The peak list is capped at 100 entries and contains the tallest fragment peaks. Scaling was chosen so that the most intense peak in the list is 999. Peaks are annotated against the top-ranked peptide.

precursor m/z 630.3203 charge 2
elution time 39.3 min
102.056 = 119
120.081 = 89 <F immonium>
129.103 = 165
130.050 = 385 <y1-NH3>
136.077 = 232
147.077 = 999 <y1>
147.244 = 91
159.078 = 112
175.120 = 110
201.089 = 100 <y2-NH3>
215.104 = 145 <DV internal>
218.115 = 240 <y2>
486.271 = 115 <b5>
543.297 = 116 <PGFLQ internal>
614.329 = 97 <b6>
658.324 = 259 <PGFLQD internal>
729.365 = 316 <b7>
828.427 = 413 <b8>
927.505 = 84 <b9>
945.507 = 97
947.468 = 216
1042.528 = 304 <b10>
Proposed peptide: APGFLQDVVDAQ, 99%
Modified residues: none
Calculated mass: 1258.6194 Da
Mass error: +5.3 ppm
Share of listed intensity explained: 76%
Cleavages seen: 7 of 11
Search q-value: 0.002
Residues whose order the peaks leave open: A1-L5

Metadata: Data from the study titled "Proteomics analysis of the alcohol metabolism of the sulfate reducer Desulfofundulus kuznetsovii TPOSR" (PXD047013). Taxonomy: Desulfofundulus sp. TPOSR. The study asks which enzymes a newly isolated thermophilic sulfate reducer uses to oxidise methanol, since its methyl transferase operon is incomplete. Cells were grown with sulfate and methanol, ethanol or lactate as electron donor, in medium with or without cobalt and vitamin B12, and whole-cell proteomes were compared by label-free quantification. Digestion protease: trypsin. Spectra were recorded on Orbitrap Exploris 480 using HCD fragmentation.